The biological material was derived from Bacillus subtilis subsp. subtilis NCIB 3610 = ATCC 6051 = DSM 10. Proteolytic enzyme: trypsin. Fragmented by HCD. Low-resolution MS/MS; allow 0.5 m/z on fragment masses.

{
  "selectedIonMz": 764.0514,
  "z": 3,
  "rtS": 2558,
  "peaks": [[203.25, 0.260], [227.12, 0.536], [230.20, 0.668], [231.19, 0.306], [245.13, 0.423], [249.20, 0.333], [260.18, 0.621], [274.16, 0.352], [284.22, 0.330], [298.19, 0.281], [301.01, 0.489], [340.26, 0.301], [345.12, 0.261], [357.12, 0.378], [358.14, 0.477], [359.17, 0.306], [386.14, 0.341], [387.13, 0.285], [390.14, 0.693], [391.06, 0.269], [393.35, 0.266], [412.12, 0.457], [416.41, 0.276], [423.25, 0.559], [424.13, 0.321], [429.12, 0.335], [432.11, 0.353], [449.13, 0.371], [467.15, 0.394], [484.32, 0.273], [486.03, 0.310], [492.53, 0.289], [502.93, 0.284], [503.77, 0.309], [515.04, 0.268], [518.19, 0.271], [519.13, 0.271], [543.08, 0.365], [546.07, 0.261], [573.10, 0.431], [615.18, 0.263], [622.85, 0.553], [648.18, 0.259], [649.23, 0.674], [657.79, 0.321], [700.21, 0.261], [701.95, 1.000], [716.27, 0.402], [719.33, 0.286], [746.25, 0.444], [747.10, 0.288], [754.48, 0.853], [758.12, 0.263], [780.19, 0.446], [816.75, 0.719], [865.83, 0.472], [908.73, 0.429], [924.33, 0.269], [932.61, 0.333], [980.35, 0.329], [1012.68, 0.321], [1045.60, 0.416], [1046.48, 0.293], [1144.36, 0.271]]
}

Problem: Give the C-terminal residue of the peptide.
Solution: That is lysine (K).

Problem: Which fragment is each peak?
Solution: 260.18 y2; 423.25 y3; 429.12 b5; 484.32 b10-H2O++; 649.23 y5; 701.95 y11++; 758.12 precursor-H2O+++; 780.19 y6; 816.75 y13++; 865.83 y14++; 1045.60 y8; 1046.48 y8 isotope

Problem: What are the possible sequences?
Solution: GAADNMVTKPFLHQMPEYLK - confident, 99%

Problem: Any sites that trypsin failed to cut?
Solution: None.

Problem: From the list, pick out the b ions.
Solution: b5.

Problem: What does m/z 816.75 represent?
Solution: For m/z 816.75, the assignment is y13++: the last 13 residues (TKPFLHQMPEYLK), charge 2+.

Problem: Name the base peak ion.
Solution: m/z 701.95 is labelled y11++, which refers to the last 11 residues (PFLHQMPEYLK), charge 2+.